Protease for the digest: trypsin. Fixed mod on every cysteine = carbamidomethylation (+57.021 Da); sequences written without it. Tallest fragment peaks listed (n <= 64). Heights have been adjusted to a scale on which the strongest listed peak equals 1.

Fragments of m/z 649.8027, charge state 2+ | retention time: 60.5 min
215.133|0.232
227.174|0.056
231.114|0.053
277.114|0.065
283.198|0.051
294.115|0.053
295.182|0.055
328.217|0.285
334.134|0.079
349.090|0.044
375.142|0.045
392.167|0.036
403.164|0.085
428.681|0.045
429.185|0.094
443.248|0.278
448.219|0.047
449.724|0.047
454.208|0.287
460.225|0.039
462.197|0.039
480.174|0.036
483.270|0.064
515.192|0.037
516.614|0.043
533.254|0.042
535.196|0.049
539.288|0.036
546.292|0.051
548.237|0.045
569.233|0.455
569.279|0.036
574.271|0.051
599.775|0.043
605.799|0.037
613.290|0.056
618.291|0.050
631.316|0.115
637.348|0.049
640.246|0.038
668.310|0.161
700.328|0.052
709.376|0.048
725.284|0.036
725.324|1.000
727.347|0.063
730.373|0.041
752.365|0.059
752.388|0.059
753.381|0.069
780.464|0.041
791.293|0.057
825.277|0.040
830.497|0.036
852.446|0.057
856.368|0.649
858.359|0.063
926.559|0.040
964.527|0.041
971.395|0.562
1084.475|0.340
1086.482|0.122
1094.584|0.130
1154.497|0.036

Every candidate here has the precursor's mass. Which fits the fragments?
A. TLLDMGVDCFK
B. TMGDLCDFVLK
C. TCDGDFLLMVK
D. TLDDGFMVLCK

A, namely TLLDMGVDCFK. The counts of b and y ions that match are 12 for A, 0 for B, 0 for C and 1 for D.

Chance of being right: 99%
Fragment matches: y6 725.324; y7 856.368; y8 971.395; y4 569.233; y9 1084.475; y3 454.208; b3 328.217; b4 443.248; y5 668.310; b6 631.316; internal DMGV 403.164; internal LL 227.174; b6-18 613.290; y7^2 428.681; b7 730.373